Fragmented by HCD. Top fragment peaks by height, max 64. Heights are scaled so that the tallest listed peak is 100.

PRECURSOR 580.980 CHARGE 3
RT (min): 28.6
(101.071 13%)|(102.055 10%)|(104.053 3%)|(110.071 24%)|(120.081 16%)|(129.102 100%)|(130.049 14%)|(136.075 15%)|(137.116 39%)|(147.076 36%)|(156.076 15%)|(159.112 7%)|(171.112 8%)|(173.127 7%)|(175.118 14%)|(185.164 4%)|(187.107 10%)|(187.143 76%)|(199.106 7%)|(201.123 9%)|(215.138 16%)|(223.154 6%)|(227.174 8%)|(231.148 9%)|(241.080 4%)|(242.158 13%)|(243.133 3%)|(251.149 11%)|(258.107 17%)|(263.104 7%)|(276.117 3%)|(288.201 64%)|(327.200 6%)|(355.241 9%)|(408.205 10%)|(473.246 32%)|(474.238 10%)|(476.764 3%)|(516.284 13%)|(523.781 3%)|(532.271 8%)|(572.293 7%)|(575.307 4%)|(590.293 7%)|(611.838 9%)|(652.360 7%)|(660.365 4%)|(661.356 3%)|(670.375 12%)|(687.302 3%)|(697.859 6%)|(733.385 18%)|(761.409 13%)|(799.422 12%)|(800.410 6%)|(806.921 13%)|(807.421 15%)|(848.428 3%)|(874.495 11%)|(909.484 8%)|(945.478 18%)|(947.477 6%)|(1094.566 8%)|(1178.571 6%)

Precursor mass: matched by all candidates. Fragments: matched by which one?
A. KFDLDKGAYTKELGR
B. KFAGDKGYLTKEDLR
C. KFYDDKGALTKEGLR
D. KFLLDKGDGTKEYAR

B (KFAGDKGYLTKEDLR). Compare the matched b and y ions: 3 for A, 11 for B, 4 for C and 3 for D.

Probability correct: 99%
Annotation: 102.055 is E immonium; 120.081 is F immonium; 136.075 is Y immonium; 175.118 is y1; 288.201 is y2; 532.271 is y4; 575.307 is precursor-NH3 3+; 611.838 is y10 2+; 660.365 is y5; 697.859 is y12 2+; 733.385 is y13 2+; 761.409 is y6; 806.921 is y14 2+; 807.421 is y14 2+ 13C; 874.495 is y7; 1094.566 is y9